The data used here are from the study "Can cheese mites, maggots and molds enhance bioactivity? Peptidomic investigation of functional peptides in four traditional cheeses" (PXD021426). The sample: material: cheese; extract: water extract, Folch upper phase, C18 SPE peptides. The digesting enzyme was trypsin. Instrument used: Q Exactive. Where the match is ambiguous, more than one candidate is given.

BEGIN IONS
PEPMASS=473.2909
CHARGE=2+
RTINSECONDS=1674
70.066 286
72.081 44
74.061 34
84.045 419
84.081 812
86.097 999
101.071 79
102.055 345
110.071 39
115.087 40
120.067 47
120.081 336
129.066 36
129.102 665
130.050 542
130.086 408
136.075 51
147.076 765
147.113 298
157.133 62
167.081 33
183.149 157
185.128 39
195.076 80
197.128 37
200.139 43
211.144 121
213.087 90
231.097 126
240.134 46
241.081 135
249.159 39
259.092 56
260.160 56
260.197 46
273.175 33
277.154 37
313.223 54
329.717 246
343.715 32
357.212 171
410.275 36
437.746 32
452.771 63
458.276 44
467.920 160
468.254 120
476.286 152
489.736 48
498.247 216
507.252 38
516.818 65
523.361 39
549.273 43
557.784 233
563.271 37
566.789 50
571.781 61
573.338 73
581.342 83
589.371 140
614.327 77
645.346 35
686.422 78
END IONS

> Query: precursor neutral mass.
Result 944.567 Da; calc: (m/z − 1.00728) × 2.

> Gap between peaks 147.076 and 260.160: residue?
Subtraction gives 113.084, which matches the residue mass of leucine or isoleucine (L/I) (113.084).

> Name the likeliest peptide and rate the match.
IAKYIPIQ [very high, 99%]

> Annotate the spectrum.
86.097: immonium L/I
84.081: immonium K-NH3
147.076: y1
130.050: y1-NH3
84.045: immonium Q-NH3
70.066: immonium P
357.212: y3
476.286: b4
589.371: b5
101.071: immonium Q
686.422: b6
157.133: a2
260.160: y2
313.223: b3
136.075: immonium Y
458.276: b4-H2O
185.128: b2
129.066: y1-H2O
343.715: b6^2